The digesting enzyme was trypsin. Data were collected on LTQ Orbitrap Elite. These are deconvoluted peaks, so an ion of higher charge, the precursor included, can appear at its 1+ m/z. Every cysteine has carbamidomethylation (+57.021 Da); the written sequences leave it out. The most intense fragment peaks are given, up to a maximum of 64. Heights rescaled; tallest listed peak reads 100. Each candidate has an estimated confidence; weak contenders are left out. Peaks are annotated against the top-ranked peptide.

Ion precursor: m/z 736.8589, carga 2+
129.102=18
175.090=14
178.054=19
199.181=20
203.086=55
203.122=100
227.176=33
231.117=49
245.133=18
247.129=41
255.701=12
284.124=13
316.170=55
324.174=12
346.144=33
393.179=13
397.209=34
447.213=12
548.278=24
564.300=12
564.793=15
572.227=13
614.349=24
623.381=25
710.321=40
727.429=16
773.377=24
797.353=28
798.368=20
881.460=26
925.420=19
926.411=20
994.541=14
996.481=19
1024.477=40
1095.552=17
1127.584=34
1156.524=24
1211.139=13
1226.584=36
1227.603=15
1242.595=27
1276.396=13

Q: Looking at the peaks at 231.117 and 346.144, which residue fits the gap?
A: With a residue mass of 115.027, aspartate (D) matches the gap of 115.027.

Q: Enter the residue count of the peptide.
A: It contains 13 residues.

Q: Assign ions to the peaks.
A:
- 247.13: y2 +ID
- 548.28: y5 +LGM
- 773.38: y7 +PQ
- 1127.58: y10 +PEK
- 564.30: y10++
- 1242.60: y11 +D
- 231.12: b2 +MV
- 346.14: b3 +D
- 1095.55: b10
- 1226.58: b11 +M
- 203.12: a2

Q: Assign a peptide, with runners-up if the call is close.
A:
#1 MVDPEKPQLGMID | 99%

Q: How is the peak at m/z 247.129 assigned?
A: The peak at m/z 247.129 comes from y2, that is, the last 2 residues (ID), charge 1+.